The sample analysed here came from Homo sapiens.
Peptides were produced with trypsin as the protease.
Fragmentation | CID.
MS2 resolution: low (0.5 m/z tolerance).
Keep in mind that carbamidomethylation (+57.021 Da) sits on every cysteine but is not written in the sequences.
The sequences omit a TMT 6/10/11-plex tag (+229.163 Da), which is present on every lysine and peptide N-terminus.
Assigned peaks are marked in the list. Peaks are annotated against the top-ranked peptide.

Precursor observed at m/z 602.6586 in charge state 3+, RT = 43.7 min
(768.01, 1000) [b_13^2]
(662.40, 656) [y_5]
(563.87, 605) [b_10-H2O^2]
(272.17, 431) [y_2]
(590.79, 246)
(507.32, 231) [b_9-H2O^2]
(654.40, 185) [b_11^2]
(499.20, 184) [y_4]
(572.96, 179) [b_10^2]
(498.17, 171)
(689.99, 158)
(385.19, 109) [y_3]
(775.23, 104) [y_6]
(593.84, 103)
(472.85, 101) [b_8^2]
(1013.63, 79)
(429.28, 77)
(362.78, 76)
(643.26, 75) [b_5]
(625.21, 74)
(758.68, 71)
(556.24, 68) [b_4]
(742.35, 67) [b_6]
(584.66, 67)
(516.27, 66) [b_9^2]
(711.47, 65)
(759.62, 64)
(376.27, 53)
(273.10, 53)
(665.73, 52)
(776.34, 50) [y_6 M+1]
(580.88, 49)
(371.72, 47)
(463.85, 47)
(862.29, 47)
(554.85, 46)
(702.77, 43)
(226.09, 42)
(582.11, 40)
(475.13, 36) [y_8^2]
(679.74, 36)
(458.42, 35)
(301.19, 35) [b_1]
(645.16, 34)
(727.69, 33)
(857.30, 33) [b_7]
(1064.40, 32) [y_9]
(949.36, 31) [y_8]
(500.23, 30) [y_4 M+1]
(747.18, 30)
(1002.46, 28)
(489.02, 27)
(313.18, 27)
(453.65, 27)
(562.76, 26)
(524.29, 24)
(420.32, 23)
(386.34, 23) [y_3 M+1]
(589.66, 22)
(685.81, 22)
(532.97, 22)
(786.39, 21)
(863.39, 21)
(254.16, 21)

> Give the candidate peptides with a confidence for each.
APSASVDSSLYNLPR
Confidence: 0.99

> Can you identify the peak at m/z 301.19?
The m/z 301.19 peak is b_1, meaning the first residue (A), charge 1+.

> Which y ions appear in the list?
y2, y3, y4, y5, y6, y8 and y9.

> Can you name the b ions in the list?
b1, b4, b5, b6, b7, b8, b9, b10, b11 and b13.